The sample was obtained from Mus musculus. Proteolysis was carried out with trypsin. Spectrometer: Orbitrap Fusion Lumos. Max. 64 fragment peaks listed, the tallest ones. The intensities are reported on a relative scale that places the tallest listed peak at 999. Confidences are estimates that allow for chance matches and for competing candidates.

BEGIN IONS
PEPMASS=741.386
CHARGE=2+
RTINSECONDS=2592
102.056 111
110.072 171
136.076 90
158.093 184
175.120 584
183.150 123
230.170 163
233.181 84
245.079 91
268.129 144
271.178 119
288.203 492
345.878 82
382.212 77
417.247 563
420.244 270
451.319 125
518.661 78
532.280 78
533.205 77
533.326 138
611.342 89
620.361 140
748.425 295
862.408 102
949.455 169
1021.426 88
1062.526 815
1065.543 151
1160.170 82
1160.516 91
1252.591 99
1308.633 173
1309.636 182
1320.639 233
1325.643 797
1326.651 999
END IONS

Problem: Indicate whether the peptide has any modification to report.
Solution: Yes, modified as follows: a TMTpro tag on the N-terminus.

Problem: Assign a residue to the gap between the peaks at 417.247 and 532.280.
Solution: The observed gap, 115.033, agrees with the residue mass of aspartate (D), 115.027.

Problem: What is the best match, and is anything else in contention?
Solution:
- [+304.2071]-DLSQMADELR, 0.99

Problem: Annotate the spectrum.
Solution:
mz,ion
175.120,y1 +R
288.203,y2 +L
417.247,y3 +E
532.280,y4 +D
862.408,y7 +QMA
949.455,y8 +S
1062.526,y9 +L
420.244,b1 +[+304.2071]-D
533.326,b2 +L
620.361,b3 +S
748.425,b4 +Q
158.093,y1-17
271.178,y2-17
245.079,int(DE)
102.056,Imm-E

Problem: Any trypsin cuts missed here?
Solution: No site was missed.